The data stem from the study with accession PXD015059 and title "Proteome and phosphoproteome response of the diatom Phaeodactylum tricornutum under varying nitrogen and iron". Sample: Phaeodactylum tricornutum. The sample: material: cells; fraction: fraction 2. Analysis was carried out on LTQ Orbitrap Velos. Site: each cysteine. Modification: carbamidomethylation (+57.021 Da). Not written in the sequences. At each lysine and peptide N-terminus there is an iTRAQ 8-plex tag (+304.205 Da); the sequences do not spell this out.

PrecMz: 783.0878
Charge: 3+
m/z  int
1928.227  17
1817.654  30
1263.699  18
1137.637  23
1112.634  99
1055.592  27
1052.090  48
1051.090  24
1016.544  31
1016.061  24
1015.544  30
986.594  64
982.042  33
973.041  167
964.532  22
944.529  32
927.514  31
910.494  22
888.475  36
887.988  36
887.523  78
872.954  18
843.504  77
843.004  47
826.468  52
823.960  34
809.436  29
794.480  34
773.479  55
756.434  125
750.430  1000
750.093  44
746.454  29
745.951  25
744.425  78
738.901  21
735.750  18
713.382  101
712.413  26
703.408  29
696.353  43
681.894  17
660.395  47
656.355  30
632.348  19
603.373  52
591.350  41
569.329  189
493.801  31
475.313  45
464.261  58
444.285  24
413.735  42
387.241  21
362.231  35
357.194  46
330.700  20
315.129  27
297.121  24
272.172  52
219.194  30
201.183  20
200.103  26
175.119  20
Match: GIQGLNVGS[+79.9663]PLTIGGGGGRPR 0.99
Modifications: phosphorylation on S9 | Mass error: -2.6 ppm | Share of listed intensity explained: 66% | Bonds covered: 14 of 20 | Order taken from the database: G8-S9, P10-L11, G15-R19
Fragment matches:
- 175.12: y1
- 272.17: y2
- 357.19: y8^2
- 362.23: b1
- 413.74: y9^2
- 464.26: y10^2
- 475.31: b2
- 569.33: y12^2
- 603.37: b3
- 632.35: y14-98^2
- 656.36: y7
- 660.40: b4
- 681.89: y15-98^2
- 696.35: y8-17
- 713.38: y8
- 738.90: y16-98^2
- 750.43: parent-98^3
- 773.48: b5
- 809.44: y9-17
- 823.96: y18-98^2
- 826.47: y9
- 872.95: y18^2
- 887.52: b6
- 887.99: y19-98^2
- 888.48: y19-98^2+i
- 910.49: y10-17
- 927.51: y10
- 944.53: y20-98^2
- 986.59: b7
- 1112.63: b9-98
- 1137.64: y12
- 1263.70: y14-98